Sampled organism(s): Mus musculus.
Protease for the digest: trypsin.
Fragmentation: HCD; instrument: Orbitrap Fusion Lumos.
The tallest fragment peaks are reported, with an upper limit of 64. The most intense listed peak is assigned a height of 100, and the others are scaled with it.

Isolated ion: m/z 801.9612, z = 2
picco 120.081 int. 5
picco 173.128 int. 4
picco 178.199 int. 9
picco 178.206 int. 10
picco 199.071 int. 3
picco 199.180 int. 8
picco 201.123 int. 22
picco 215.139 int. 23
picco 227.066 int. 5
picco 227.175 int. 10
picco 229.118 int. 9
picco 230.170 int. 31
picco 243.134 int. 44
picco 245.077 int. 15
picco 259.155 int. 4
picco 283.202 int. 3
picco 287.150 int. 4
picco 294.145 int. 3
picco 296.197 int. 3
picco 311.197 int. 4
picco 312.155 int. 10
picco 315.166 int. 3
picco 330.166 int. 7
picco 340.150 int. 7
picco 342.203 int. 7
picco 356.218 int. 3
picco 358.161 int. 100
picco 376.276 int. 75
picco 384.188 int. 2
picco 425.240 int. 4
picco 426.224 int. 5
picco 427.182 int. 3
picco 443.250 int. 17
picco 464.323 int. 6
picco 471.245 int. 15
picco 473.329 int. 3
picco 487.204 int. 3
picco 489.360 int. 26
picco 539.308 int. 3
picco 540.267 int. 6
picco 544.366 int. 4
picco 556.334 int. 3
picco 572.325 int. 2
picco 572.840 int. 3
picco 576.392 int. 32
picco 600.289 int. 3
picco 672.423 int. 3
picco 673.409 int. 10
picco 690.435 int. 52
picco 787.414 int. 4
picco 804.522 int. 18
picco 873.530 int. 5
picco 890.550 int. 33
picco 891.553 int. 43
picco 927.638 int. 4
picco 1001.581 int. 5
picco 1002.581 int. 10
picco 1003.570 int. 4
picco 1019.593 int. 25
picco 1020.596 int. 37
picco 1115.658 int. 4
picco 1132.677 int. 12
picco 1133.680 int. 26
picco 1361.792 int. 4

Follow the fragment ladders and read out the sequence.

The precursor appears at m/z 801.9612 with charge 2+; its neutral mass is 1601.908 Da.

We read the y series from the C-terminus, starting from water plus a proton (19.018):
y1 376.276: +357.258 = K(+229.16)
y2 489.360: +113.084 = L/I
y3 576.392: +87.032 = S
y4 690.435: +114.043 = N
y6 890.550: +200.115 = possibly L/I + S, or T + V
y7 1019.593: +129.043 = E
y8 1132.677: +113.084 = L/I
The whole peptide (MH+) lies 470.24 above the last y ion, matching residues not identified by this step

With a proton (1.007) as the starting point, the b ladder from the N-terminus reads:
b2 243.134: +242.127 = possibly E + L/I
b3 358.161: +115.027 = D
b4 471.245: +113.084 = L/I

These steps get as far as (242.127 Da)DLLE(200.115 Da)NSLK(tmt), leaving the gaps open. Leu and Ile weigh the same, so both are written L.

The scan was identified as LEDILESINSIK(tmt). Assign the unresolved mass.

- LE: calculated 242.127, observed 242.127
- SI: calculated 200.116, observed 200.115
Whole peptide: calculated 1601.908 Da, measured 1601.908.

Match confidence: confident, 99%
Fragment annotation:
m/z 376.276: y1
m/z 489.360: y2
m/z 576.392: y3
m/z 690.435: y4
m/z 890.550: y6
m/z 1019.593: y7
m/z 1132.677: y8
m/z 243.134: b2
m/z 358.161: b3
m/z 471.245: b4
m/z 672.423: y4-H2O
m/z 673.409: y4-NH3
m/z 873.530: y6-NH3
m/z 1001.581: y7-H2O
m/z 1115.658: y8-NH3
m/z 340.150: b3-H2O
m/z 215.139: a2
m/z 330.166: a3
m/z 443.250: a4
m/z 173.128: internal-SI-CO
m/z 199.180: internal-IL-CO
m/z 201.123: internal-SI
m/z 227.066: internal-ED-H2O
m/z 227.175: internal-IL
m/z 229.118: internal-DI
m/z 245.077: internal-ED
m/z 315.166: internal-SIN
m/z 342.203: internal-DIL
m/z 356.218: internal-ILE
m/z 230.170: intact tag